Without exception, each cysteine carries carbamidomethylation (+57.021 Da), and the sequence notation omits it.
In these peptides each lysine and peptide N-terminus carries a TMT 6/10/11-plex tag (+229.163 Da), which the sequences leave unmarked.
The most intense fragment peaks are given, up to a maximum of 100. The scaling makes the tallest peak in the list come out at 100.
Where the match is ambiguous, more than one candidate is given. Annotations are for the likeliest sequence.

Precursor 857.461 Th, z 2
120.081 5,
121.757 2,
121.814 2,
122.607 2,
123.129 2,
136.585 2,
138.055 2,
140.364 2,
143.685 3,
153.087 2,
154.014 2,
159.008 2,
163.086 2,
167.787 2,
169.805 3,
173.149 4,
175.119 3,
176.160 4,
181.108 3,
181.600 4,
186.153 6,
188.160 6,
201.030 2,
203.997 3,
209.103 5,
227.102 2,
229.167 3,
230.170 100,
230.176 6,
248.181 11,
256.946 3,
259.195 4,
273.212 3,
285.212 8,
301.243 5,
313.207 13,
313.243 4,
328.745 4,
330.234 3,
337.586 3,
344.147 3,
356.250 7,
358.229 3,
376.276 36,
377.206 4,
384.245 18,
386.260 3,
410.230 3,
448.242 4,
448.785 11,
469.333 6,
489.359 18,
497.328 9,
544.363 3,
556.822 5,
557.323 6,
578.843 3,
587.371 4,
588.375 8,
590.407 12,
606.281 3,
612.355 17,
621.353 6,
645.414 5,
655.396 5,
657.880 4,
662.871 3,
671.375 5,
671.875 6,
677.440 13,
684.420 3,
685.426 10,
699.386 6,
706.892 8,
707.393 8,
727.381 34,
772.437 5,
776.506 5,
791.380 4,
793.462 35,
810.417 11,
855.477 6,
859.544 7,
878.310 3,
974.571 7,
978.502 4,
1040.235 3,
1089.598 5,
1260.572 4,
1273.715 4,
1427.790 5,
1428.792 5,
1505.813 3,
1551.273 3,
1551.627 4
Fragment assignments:
ion	m/z
y1	376.28
y2	489.36
y3	590.41
y4	677.44
y5	776.51
b1	377.21
b2	448.24
b5	791.38
y6-64	859.54
y7-64	974.57
y8-64	1089.60
y10-64	1273.72
b2-64	384.25
b3-64	497.33
b4-64	612.36
b5-64	727.38
cleaved tag	230.17
Ranked matches:
  M(+15.99)ALDDM(+15.99)VSTLK (90%)
Modifications: oxidation on M1 and oxidation on M6
Monoisotopic mass: 1712.9094 Da
Cleavages seen: 8 of 10
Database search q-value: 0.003
Order taken from the database: L3-D5

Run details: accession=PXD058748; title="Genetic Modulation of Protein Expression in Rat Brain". Organism of origin: Rattus norvegicus. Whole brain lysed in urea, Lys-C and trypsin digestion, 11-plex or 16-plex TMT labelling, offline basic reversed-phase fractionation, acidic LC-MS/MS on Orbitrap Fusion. The proteins had been digested by trypsin. The instrument in this experiment was Orbitrap Fusion; ions were fragmented by HCD.